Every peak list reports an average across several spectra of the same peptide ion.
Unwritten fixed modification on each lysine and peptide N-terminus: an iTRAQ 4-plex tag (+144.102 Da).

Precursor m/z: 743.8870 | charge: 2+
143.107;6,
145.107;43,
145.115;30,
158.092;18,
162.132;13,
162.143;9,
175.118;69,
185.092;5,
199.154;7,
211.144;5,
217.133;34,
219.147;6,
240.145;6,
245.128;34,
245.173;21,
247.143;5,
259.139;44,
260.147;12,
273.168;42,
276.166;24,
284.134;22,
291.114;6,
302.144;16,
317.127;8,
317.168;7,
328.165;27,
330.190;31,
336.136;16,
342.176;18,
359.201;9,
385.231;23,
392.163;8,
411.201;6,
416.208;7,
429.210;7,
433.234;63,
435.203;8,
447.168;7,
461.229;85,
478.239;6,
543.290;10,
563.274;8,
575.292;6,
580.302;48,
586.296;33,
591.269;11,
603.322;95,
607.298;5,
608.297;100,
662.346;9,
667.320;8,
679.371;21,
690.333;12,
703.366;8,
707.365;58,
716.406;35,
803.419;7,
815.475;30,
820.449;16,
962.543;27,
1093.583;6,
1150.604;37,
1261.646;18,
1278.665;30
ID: QGMFVIPFM(ox)TR
Estimated probability: 0.99
PTMs: oxidation on M9; Share of listed intensity explained: 75%; Bonds covered: 8 of 10; Protein's organism: Arabidopsis thaliana; Order not fixed by the main ion series: P7-M9
Assigned peaks:
- b4, 608.30
- y5-CH4SO, 603.32
- b3, 461.23
- y1, 175.12
- a3, 433.23
- b5, 707.37
- a4, 580.30
- y2-NH3, 259.14
- intact tag, 145.11
- b1, 273.17
- y10-CH4SO, 1150.60
- y6-CH4SO, 716.41
- int PF-CO, 217.13
- int PF, 245.13
- b2, 330.19
- y7-CH4SO, 815.48
- y8-CH4SO, 962.54
- y2, 276.17
- a1, 245.17
- a5, 679.37
- y1-NH3, 158.09
- b6, 820.45
- int GMF, 336.14
- y2-NH3 isotope, 260.15
- b5-NH3, 690.33
- b4-NH3, 591.27
- y3-CH4SO, 359.20
- int GMFV, 435.20
- int PFM(ox), 392.16
- y5, 667.32
- b6-NH3, 803.42
- int FV-CO, 219.15
- y9-CH4SO, 1093.58
- int FV, 247.14
- int IP, 211.14

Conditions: The sample was prepared from Arabidopsis thaliana. The peptide ions were fragmented by HCD.